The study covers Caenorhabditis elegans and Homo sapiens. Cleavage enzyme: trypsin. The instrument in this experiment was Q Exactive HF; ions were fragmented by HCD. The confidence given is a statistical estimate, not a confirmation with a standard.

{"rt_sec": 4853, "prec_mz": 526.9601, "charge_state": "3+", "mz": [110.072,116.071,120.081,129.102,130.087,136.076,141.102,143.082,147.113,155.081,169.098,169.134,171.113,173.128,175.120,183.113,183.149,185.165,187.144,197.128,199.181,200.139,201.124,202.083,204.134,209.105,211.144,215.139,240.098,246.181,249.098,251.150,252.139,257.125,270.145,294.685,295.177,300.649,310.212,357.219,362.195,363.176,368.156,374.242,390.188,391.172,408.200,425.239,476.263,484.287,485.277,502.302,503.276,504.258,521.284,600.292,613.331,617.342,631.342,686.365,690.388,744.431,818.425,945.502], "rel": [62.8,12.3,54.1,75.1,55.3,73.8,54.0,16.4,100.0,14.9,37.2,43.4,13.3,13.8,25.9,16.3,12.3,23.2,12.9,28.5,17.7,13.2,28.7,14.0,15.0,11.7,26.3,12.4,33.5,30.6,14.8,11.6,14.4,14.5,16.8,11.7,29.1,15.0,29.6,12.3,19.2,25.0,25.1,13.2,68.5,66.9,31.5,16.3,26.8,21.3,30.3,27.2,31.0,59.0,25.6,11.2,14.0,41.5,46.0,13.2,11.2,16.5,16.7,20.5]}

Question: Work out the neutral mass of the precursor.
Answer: That works out to 1577.858 Da: (m/z − 1.00728) × 3.

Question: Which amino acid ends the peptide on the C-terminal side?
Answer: K, that is, lysine.

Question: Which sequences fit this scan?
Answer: QAAHIISNLEQQVK, 0.99

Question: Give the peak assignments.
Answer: immonium H = 110.072, y1-H2O = 129.102, y1-NH3 = 130.087, int AA = 143.082, y1 = 147.113, int IS-CO = 173.128, int IS-H2O = 183.113, int IS = 201.124, int SN = 202.083, int AH = 209.105, y2 = 246.181, int HI = 251.150, b5-H2O^2 = 252.139, int QQ = 257.125, y3 = 374.242, b4-H2O = 390.188, b4-NH3 = 391.172, b4 = 408.200, y4-H2O = 484.287, y4-NH3 = 485.277, y4 = 502.302, b5-H2O = 503.276, b5-NH3 = 504.258, b5 = 521.284, y5-H2O = 613.331, b6-NH3 = 617.342, y5 = 631.342, y12^2 = 690.388, y6 = 744.431, b8-NH3 = 818.425, y8 = 945.502

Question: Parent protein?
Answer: Nucleolar protein 16 (nol-16, Q94402, Caenorhabditis elegans), residues 105 to 118.

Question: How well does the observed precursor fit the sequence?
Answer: m/z (calc) = 526.9581; error = +3.7 ppm.